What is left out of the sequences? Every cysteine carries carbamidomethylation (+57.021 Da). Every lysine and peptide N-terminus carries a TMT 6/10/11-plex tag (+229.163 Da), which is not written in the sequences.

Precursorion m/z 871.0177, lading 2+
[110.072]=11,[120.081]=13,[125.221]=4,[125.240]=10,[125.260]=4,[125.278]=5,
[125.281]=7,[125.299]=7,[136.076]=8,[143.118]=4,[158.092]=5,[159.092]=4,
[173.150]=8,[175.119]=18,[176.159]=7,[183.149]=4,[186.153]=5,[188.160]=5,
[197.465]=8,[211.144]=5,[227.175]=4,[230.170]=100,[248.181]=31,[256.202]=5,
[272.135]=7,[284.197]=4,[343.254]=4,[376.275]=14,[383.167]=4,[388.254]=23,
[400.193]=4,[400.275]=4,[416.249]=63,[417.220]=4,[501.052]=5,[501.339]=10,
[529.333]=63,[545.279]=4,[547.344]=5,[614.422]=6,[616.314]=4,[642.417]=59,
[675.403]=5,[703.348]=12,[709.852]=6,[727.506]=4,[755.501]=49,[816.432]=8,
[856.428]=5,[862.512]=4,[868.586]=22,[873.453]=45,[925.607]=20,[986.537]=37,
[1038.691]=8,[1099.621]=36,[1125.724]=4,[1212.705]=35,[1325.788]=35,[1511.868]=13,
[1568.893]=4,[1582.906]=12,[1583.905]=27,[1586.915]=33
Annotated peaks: y_1 = 175.12 | y_3 = 417.22 | y_4 = 545.28 | y_5 = 616.31 | y_6 = 703.35 | y_7 = 816.43 | y_8 = 873.45 | y_9 = 986.54 | y_10 = 1099.62 | y_11 = 1212.71 | y_12 = 1325.79 | b_1 = 416.25 | b_2 = 529.33 | b_3 = 642.42 | b_4 = 755.50 | b_5 = 868.59 | b_6 = 925.61 | b_7 = 1038.69 | b_8 = 1125.72 | y_1-NH3 = 158.09 | y_2-NH3 = 272.14 | y_3-NH3 = 400.19 | y_8-NH3 = 856.43 | a_1 = 388.25 | a_2 = 501.34 | a_3 = 614.42 | a_4 = 727.51 | prec-NH3++ = 862.51 | int(LL) = 227.18 | int(LIG) = 284.20 | immonium W = 159.09 | intact tag = 230.17
Ranking:
- WLLLIGISAQQNR 0.99
Formula: C77[13C]4H134N21[15N]O20; Precursor mass error: -2.3 ppm; Backbone bonds with an ion: 11 of 12; Residues the ladder does not order: Q11-N12

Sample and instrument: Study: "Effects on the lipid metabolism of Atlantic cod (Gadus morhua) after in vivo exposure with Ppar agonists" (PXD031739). The sample analysed here came from Gadus morhua. Sample details: material: liver. Digestion was done with trypsin. Tandem mass spectra were obtained on Q Exactive by means of HCD fragmentation.